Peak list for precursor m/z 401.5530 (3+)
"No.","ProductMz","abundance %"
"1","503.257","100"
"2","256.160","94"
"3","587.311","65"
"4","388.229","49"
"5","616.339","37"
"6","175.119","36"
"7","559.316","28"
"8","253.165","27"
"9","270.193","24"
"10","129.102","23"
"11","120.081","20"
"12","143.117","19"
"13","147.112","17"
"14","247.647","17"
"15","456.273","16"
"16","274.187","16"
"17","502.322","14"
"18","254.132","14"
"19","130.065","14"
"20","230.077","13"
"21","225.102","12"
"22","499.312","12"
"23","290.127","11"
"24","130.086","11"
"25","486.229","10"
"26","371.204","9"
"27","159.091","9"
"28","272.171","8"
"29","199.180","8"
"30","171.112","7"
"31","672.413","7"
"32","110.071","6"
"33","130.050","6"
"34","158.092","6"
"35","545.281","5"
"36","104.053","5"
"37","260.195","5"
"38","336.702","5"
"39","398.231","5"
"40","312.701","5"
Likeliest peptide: LRWMLDNVR
Probability: 0.99
Mods: none; Calculated mass: 1201.6390 Da; Error: -1.5 ppm; Matched intensity: 57%; Species: Homo sapiens; Precursor neutral mass: 1201.637 Da
Ions assigned: 503.257 y4, 587.311 b4, 388.229 y3, 616.339 y5, 175.119 y1, 559.316 a4, 253.165 b2-NH3, 270.193 b2, 456.273 b3, 274.187 y2, 230.077 DN internal, 486.229 y4-NH3, 371.204 y3-NH3, 159.091 W immonium, 158.092 y1-NH3, 545.281 y8 2+, 104.053 M immonium

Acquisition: The sample analysed here came from Homo sapiens. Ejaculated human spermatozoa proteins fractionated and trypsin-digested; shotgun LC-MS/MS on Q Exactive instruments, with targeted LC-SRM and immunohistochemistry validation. Sample conditions: material: ejaculated spermatozoa. Proteolysis: trypsin. The technique used to fragment the peptides was HCD.